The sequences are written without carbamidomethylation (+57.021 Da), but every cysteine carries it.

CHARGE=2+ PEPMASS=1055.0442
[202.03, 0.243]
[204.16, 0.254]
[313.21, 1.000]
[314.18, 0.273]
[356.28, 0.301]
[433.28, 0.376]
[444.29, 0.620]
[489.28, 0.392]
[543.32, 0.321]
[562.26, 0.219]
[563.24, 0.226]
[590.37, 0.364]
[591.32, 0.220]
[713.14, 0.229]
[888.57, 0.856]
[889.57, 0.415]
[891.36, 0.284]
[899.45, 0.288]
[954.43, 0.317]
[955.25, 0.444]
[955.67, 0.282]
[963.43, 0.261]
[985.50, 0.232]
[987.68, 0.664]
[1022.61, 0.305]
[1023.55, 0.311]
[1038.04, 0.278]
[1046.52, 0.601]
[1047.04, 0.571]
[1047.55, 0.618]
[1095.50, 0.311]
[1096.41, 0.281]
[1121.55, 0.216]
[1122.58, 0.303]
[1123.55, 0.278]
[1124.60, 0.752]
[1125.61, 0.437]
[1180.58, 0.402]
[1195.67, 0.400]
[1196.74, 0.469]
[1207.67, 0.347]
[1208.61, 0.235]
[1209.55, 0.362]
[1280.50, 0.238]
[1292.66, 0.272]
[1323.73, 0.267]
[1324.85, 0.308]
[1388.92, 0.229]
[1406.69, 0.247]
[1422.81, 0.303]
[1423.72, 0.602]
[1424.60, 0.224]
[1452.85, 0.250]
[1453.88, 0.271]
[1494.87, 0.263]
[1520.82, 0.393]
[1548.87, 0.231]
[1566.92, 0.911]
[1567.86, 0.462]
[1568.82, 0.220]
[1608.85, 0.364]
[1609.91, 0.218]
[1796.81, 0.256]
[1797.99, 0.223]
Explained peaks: b(3)+ (313.21), y(3)-H2O+ (356.28), b(4)+ (444.29), y(4)+ (489.28), b(5)+ (543.32), y(10)++ (563.24), y(5)+ (590.37), y(8)+ (888.57), y(8)+ 13C (889.57), y(16)++ (899.45), y(17)++ (963.43), b(9)+ (985.50), y(9)+ (987.68), b(10)+ (1122.58), y(10)+ (1124.60), y(10)+ 13C (1125.61), y(11)+ (1195.67), b(12)+ (1292.66), y(12)+ (1323.73), b(13)+ (1406.69), y(13)+ (1452.85), y(13)+ 13C (1453.88), y(14)-H2O+ (1548.87), y(14)+ (1566.92), y(14)+ 13C (1567.86), y(16)+ (1796.81), y(16)+ 13C (1797.99)
Top candidate: AIQMVNEQAHVANLTDQVK
Estimated confidence: 0.99
Elemental formula: C89H149N27O30S; Calculated mass: 2108.0684 Da; Bond coverage: 14 of 18; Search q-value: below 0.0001; From protein: Exosome complex component Rrp4 (rrp4, A9A5C8); Residues: 199-217; Precursor neutral mass: 2108.074 Da; Order not fixed by the main ion series: A1-I2, D16-K19

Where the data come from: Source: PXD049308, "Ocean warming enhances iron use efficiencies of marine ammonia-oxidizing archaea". Species of origin: Nitrosopumilus maritimus SCM1. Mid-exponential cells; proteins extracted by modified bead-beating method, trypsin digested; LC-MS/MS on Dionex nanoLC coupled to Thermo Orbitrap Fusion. Experimental condition: strain: SCM1; material: whole cells; medium: trace metal clean medium with 1 mM ammonia. Enzyme used for proteolysis: trypsin. Acquisition instrument: Orbitrap Fusion. Fragment m/z values are accurate only to about 0.5.